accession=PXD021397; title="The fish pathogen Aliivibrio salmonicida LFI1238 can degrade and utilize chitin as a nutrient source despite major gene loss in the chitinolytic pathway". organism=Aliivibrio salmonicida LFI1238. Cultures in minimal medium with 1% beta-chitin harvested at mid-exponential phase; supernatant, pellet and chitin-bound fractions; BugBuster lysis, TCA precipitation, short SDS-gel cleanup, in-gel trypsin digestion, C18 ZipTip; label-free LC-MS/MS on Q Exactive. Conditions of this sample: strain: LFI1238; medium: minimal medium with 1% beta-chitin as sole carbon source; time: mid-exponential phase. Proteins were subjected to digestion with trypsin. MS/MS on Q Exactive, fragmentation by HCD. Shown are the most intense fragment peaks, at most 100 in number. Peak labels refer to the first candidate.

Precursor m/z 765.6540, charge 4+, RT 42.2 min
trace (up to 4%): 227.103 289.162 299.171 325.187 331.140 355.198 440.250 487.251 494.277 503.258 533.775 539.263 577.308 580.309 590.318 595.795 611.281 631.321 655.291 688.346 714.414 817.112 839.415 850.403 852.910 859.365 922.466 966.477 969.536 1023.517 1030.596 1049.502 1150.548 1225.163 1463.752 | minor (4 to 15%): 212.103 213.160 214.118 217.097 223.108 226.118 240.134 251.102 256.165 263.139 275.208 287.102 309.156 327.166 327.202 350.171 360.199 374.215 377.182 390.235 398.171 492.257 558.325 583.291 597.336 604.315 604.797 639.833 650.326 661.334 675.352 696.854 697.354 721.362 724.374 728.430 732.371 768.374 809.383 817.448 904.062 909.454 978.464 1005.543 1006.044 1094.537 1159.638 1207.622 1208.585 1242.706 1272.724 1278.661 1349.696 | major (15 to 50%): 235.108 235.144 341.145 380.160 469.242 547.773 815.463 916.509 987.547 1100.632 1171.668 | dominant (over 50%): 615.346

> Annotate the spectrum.
y2 +KK 275.208, y3 +D 390.235, y5 +PQ 615.346, y6 +I 728.430, y7 +S 815.463, y8 +T 916.509, y9 +A 987.547, y9++ 494.277, y10 +I 1100.632, y11 +A 1171.668, y12 +A 1242.706, y19++ 1005.543, y23++ 1225.163, y23+++ 817.112, b2 +FS 235.108, b3 +Y 398.171, b5 +VN 611.281, b7 +PT 809.383, b15++ 852.910, b16++ +I 909.454, y5-H2O 597.336, y5-H2O++ 299.171, y9-H2O 969.536, b2-H2O 217.097, b3-H2O 380.160, a5 583.291, internal NP 212.103, internal VN 214.118, internal SY-CO 223.108, internal PQ 226.118, internal YV-CO 235.144, internal SY 251.102, internal IAA 256.165, internal YV 263.139, internal PTQ-H2O 309.156, internal PTQ 327.166, internal AAIA 327.202, internal PQD 341.145, internal SYV 350.171, internal YVN 377.182, internal PTQI 440.250, internal PQDK 469.242, internal PTQIH 577.308, internal PTQIHF 724.374, y23+++ isotope 817.448, y19++ isotope 1006.044

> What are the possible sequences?
FSYVNPTQIHFGQGQIAAIATSIPQDKK (high)

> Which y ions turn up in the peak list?
y2, y3, y5, y6, y7, y8, y9, y10, y11, y12, y19 and y23.

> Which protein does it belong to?
Iron-containing alcohol dehydrogenase (VSAL_I1094, B6EJ51), residues 3 to 30.